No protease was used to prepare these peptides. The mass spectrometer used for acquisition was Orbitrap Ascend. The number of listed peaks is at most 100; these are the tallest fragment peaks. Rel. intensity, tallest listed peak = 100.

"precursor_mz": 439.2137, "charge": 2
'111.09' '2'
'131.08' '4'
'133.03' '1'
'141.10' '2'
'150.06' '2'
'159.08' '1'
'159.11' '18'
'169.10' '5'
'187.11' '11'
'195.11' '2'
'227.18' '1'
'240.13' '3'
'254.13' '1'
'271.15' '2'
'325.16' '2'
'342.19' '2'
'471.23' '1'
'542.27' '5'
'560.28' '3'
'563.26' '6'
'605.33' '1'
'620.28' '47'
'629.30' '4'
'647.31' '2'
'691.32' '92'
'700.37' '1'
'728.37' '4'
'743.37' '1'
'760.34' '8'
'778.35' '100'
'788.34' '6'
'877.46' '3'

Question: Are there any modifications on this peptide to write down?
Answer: No modification to report.

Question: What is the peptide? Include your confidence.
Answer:
1) VSAGGRAEM [99%]

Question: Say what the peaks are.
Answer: 150.06 = y1, 563.26 = y5, 620.28 = y6, 691.32 = y7, 778.35 = y8, 187.11 = b2, 728.37 = b8, 760.34 = y8-18, 169.10 = b2-18, 240.13 = b3-18, 159.11 = a2, 700.37 = a8, 131.08 = internal SA-28, 159.08 = internal SA, 271.15 = internal GGR, 342.19 = internal AGGR

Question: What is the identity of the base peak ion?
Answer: The peak at m/z 778.35 belongs to y8, i.e. the last 8 residues (SAGGRAEM), charge 1+.

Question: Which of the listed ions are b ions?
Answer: b2 and b8.